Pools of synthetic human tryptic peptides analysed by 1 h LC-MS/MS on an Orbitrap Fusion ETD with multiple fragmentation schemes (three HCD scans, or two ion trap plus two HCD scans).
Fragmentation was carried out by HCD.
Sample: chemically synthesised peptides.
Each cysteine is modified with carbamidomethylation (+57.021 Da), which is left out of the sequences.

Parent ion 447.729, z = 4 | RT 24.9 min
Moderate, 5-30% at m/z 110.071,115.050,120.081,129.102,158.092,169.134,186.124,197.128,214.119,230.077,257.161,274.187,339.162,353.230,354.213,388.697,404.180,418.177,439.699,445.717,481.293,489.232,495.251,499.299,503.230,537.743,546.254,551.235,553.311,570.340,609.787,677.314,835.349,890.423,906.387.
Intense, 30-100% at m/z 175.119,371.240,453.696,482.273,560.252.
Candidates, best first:
#1 GGDPSHFHAVNVAQPVR (almost certain)
PTMs: none
Molecular formula: C78H118N26O23
Monoisotopic mass: 1786.8863 Da
Backbone bonds with an ion: 11 of 16
Observed mass: 1786.887 Da
Residues whose order the peaks leave open: P4-H8
Fragment assignments: 371.240 is y3, 560.252 is b11++, 453.696 is b9++, 175.119 is y1, 482.273 is y4-NH3, 418.177 is b8++, 503.230 is b10++, 499.299 is y4, 186.124 is y3++, 274.187 is y2, 169.134 is internal PV-CO, 110.071 is H immonium, 354.213 is y3-NH3, 906.387 is b9, 158.092 is y1-NH3, 835.349 is b8, 230.077 is b3, 609.787 is b12++, 570.340 is y5, 197.128 is internal PV, 257.161 is y2-NH3, 214.119 is internal VN, 120.081 is F immonium, 677.314 is internal PSHFHA, 115.050 is b2, 553.311 is y5-NH3, 353.230 is y3-H2O